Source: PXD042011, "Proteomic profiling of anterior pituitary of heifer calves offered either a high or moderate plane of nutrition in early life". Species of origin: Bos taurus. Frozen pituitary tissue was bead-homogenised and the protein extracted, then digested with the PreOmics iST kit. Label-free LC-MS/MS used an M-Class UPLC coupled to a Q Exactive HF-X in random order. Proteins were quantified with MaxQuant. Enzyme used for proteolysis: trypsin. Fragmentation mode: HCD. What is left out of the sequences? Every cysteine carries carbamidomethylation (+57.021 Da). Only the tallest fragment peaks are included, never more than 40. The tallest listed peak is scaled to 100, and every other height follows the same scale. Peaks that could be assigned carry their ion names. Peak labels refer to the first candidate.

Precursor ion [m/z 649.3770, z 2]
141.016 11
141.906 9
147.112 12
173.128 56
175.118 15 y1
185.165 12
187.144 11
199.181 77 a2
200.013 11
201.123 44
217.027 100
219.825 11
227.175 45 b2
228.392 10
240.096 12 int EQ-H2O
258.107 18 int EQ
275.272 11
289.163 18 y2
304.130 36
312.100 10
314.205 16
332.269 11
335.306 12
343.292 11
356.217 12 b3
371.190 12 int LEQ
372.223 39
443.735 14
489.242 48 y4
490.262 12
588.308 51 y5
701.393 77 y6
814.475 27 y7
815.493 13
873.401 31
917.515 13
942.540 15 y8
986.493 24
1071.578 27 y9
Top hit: LLEQILVAENR (confident)
Modified residues: none
Chemical formula: C57H100N16O18
Monoisotopic mass: 1296.7402 Da
Precursor error: -0.5 ppm
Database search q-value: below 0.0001
Neutral mass: 1296.739 Da
Residues whose order the peaks leave open: A8-E9